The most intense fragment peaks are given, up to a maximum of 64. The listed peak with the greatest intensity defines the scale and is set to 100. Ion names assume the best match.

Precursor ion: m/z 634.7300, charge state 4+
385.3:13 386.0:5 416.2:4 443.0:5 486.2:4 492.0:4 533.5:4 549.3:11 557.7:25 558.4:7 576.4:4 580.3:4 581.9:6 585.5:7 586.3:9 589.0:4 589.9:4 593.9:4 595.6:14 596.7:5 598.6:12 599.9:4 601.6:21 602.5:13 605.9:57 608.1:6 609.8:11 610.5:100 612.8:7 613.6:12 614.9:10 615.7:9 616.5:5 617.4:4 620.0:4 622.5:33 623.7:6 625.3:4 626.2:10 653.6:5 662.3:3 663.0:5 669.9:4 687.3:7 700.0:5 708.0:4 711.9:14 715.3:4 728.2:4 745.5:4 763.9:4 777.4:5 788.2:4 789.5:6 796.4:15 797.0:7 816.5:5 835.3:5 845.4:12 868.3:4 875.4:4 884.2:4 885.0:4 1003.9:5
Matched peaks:
ion	m/z
y5^2+	385.3
y8^2+	557.7
y13^3+	595.6
b10-98^2+	598.6
parent-98^4+	610.5
y9^2+	622.5
b11-98^2+	663.0
b11^2+	711.9
b7	868.3
Plausible peptides:
  FHDS(ph)EGDDT(ph)EETEDYRQFR (0.90)
  FHDS(ph)EGDDTEET(ph)EDYRQFR (0.05)
The fragments leave the site open.
Modifications: phosphorylation on S4 and phosphorylation on T9
Molecular formula: C99H140N28O47P2
Monoisotopic mass: 2534.8901 Da
Error: +0.3 ppm
Explained intensity: 36%
Backbone bonds with an ion: 5 of 18
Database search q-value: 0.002
Observed mass: 2534.891 Da
Order not shown by the fragments: F1-G6, D8-E10, T12-D14, Y15-R19

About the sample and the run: The analysed material came from Mus musculus. Proteins extracted from secondary neurospheres, digested, phosphopeptides enriched by HAMMOC (hydroxy acid-modified metal oxide chromatography), label-free nanoLC-MS/MS on LTQ Orbitrap, Mascot search, phosphopeptide peak areas clustered. The sample: material: secondary neurospheres (neural stem cells). Enzyme used for proteolysis: trypsin. The peptides were measured on LTQ Orbitrap. MS2 resolution: low (0.5 m/z tolerance).